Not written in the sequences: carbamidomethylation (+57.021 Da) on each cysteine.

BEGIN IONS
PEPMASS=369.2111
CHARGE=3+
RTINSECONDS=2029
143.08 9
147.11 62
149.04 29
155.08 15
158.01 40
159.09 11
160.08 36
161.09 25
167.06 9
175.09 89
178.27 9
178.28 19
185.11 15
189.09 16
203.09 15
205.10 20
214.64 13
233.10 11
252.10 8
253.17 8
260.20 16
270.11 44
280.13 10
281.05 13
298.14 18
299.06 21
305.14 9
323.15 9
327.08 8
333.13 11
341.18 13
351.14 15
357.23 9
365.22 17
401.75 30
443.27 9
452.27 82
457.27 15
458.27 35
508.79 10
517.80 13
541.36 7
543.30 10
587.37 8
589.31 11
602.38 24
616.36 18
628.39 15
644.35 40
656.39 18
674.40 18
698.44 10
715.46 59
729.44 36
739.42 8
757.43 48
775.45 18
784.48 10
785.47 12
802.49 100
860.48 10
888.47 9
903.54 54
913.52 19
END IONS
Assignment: AMTSLRWLK, 99%
Chemical formula: C50H84N14O12S | Calculated monoisotopic mass: 1104.6114 Da | Backbone bonds with an ion: 7 of 8 | Neutral mass: 1104.611 Da | Order not fixed by the main ion series: R6-W7
Peak annotations:
| m/z | ion |
|---|---|
| 147.11 | y1 |
| 260.20 | y2 |
| 602.38 | y4 |
| 715.46 | y5 |
| 802.49 | y6 |
| 401.75 | y6++ |
| 903.54 | y7 |
| 452.27 | y7++ |
| 517.80 | y8++ |
| 203.09 | b2 |
| 698.44 | y5-NH3 |
| 784.48 | y6-H2O |
| 785.47 | y6-NH3 |
| 443.27 | y7-H2O++ |
| 508.79 | y8-H2O++ |
| 175.09 | a2 |
| 161.09 | internal TS-CO |
| 189.09 | internal TS |
| 205.10 | internal MT-CO |
| 233.10 | internal MT |
| 357.23 | internal SLR |
| 458.27 | internal TSLR |
| 543.30 | internal SLRW |
| 159.09 | Imm-W |

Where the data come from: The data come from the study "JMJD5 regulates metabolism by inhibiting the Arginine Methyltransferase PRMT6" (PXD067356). The study covers Homo sapiens and Mus musculus. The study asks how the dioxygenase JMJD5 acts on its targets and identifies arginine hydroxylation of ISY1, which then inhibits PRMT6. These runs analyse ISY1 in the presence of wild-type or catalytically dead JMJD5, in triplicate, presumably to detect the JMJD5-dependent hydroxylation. Conditions of this sample: genotype: JMJD5 wild type. The digesting enzyme was trypsin. Note that the data were acquired on Orbitrap Fusion Lumos with HCD fragmentation.